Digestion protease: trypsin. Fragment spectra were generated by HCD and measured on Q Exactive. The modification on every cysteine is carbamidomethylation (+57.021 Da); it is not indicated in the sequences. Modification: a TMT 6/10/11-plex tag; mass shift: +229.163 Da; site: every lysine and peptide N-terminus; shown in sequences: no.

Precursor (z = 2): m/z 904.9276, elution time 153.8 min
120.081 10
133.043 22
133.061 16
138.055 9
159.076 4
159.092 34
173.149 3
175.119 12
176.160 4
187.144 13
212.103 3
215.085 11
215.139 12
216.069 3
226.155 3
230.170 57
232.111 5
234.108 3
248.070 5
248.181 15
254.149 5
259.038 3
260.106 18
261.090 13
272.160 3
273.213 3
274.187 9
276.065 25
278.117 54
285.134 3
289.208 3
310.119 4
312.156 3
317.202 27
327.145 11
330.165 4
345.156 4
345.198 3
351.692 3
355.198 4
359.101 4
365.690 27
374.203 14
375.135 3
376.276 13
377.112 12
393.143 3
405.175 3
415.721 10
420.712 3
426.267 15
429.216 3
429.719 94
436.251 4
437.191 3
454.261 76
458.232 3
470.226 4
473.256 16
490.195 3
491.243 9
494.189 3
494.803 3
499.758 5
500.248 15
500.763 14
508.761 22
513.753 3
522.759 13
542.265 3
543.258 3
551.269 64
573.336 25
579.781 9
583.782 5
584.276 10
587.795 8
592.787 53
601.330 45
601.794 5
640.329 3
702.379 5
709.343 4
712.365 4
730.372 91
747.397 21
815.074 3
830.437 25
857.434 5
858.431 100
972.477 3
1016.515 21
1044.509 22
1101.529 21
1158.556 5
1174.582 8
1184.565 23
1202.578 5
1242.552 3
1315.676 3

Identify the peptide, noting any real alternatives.
SHFEQWGTLTDCV [0.99]

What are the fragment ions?
858.431,b5
730.372,b4
454.261,b2
551.269,b7++
230.170,intact tag
278.117,y2
592.787,b8-H2O++
601.330,b3
159.092,imm W
317.202,b1
276.065,internal DC
830.437,a5
573.336,a3
1184.565,b8-H2O
133.043,imm C(cam)
1044.509,b6
1016.515,a6
1101.529,b7
260.106,y2-H2O
426.267,a2
187.144,internal TL-CO
522.759,b6++
215.139,internal TL
377.112,internal TDC
327.145,internal WGT-H2O
120.081,imm F
1174.582,a8
254.149,internal GTL-H2O
1202.578,b8
248.070,internal DC-CO
601.794,b8++
702.379,a4
436.251,b2-H2O
712.365,b4-H2O
345.156,internal WGT
159.076,internal GT
330.165,internal LTD
359.101,internal TDC-H2O
289.208,a1
542.265,b7-H2O++
513.753,b6-H2O++
405.175,internal FEQ
312.156,internal LTD-H2O
285.134,internal HF
375.135,y3-H2O
272.160,internal GTL
393.143,y3
494.189,y4
490.195,internal LTDC

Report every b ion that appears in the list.
b1, b2, b3, b4, b5, b6, b7 and b8.

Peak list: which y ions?
y2, y3 and y4.

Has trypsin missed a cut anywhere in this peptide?
No missed sites.

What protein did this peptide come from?
Heterogeneous nuclear ribonucleoprotein A1 (HNRNPA1, P09651), residues 32 to 44 (shared; other genes: 2).